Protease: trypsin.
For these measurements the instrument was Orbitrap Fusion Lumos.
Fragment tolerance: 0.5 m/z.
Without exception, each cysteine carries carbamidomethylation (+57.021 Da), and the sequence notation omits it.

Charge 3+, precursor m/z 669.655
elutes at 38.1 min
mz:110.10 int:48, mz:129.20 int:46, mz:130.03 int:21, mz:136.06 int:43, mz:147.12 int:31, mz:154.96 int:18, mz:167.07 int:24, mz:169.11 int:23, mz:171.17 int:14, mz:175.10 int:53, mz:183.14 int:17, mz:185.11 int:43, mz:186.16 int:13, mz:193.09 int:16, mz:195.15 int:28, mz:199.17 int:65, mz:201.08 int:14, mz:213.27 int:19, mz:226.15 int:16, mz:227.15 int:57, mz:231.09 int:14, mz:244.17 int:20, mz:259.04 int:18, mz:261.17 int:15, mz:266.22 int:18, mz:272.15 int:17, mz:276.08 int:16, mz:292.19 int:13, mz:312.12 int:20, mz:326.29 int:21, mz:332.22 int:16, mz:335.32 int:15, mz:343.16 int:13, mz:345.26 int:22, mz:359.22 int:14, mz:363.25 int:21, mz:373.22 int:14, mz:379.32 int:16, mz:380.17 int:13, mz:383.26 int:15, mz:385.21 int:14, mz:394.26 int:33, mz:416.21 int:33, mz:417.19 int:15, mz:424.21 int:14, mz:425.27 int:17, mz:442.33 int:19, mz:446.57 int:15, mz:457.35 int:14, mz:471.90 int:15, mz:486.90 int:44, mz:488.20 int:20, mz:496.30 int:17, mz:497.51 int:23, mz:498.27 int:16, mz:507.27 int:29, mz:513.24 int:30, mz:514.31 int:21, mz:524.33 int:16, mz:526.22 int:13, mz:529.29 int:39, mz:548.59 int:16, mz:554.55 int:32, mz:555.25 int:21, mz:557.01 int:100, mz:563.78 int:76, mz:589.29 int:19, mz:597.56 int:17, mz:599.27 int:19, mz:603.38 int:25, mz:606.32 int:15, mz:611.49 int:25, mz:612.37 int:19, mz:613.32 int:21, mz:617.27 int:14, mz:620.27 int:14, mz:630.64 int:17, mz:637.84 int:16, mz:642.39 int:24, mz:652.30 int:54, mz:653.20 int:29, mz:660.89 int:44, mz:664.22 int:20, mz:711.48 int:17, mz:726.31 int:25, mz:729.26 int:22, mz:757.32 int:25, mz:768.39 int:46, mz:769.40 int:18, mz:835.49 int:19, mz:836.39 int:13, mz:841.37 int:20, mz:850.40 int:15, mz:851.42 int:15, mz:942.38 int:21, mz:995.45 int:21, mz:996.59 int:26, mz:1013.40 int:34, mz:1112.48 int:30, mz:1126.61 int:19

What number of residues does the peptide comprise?
The peptide is 17 residues long.

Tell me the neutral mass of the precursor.
2005.943 Da; that is (m/z − 1.00728) times 3.

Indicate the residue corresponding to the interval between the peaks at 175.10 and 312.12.
The residue mass of histidine (H) is 137.06, which matches the gap of 137.02.

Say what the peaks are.
175.10: y1; 312.12: y2; 513.24: y4; 768.39: y7; 995.45: y9; 276.08: b2; 563.78: b9++; 620.27: b10++; 259.04: b2-NH3; 729.26: b6-H2O; 660.89: b11-H2O++; 110.10: immonium H; 769.40: y7 isotope

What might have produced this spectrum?
QM[Oxidation]NDEIHQNLVGVSNHR
Certainty: near certain

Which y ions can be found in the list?
y1, y2, y4, y7 and y9.

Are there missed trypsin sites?
None.

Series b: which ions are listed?
b2, b9 and b10.

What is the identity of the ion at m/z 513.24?
m/z 513.24 represents y4, namely the last 4 residues (SNHR), charge 1+.